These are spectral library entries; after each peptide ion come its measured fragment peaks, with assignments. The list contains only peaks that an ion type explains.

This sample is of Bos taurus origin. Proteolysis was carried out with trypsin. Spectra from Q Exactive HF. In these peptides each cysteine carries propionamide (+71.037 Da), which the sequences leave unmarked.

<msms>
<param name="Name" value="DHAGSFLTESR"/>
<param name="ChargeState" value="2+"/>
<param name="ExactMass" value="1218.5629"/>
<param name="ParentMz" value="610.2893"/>
<mass_to_charge>86.10 102.06 110.07 175.12 225.10 235.08 253.09 262.15 306.12 324.13 552.77 601.29 605.32 752.39 839.41 896.45 967.48</mass_to_charge>
<height>32 9 13 12 16 11 100 16 12 28 9 15 7 11 7 42 58</height>
<annotation>"Imm-L/I" "Imm-E" "Imm-H" "y1+" "a2+" "b2-H2O+" "b2+" "y2+" "b3-H2O+" "b3+" "y10++" "parent-H2O++" "y5+" "y6+" "y7+" "y8+" "y9+"</annotation>
</msms>
Estimated confidence: confident, 99%

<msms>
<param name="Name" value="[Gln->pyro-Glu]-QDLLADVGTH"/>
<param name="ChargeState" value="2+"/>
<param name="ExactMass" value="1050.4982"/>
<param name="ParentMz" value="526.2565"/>
<mass_to_charge>84.04 86.10 101.07 110.07 156.08 157.13 185.13 199.18 227.18 239.11 257.12 296.14 300.15 312.16 314.14 340.15 395.20 413.21 425.24 453.23 510.23 528.24 599.28 712.37</mass_to_charge>
<height>2 100 2 5 20 2 1 3 1 2 4 2 2 2 9 8 2 12 5 7 1 11 17 3</height>
<annotation>"a1+" "Imm-L/I" "Imm-Q" "Imm-H" "y1+" "internal LA-CO" "internal LA" "internal LL-CO" "internal LL" "y2-H2O+" "y2+" "y3-H2O+" "internal LAD" "a3+" "y3+" "b3+" "y4-H2O+" "y4+" "a4+" "b4+" "y5-H2O+" "y5+" "y6+" "y7+"</annotation>
</msms>
Estimated confidence: confident, 99%